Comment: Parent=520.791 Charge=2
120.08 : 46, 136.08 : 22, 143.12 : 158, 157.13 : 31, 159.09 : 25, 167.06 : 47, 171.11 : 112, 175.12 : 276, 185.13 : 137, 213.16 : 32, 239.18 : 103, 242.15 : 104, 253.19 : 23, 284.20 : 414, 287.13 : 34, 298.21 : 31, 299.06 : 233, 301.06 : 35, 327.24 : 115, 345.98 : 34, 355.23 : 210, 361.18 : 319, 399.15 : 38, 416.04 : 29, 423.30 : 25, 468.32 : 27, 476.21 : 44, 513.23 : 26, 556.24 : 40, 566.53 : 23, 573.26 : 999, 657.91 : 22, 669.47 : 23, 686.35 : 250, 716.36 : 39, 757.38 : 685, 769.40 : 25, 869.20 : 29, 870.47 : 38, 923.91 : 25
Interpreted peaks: 143.12 = a2, 157.13 = int IA-CO, 171.11 = b2, 175.12 = y1, 185.13 = int IA, 284.20 = b3, 287.13 = y5++, 298.21 = int LIA, 327.24 = a4, 355.23 = b4, 361.18 = y3, 399.15 = int PDAD, 468.32 = b5, 476.21 = y4, 556.24 = y5-NH3, 573.26 = y5, 686.35 = y6, 757.38 = y7, 870.47 = y8
Ranked matches:
* GLIALPDADR 0.99
PTMs: none
Calculated mass: 1039.5662 Da
Organism: Candidatus Thiodictyon

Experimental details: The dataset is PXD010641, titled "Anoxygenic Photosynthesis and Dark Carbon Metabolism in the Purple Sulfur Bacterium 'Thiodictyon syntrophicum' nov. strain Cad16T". The biological material was derived from Candidatus Thiodictyon syntrophicum str. Cad16. Digestion of the proteins employed trypsin. Run on Q Exactive, fragmented with HCD.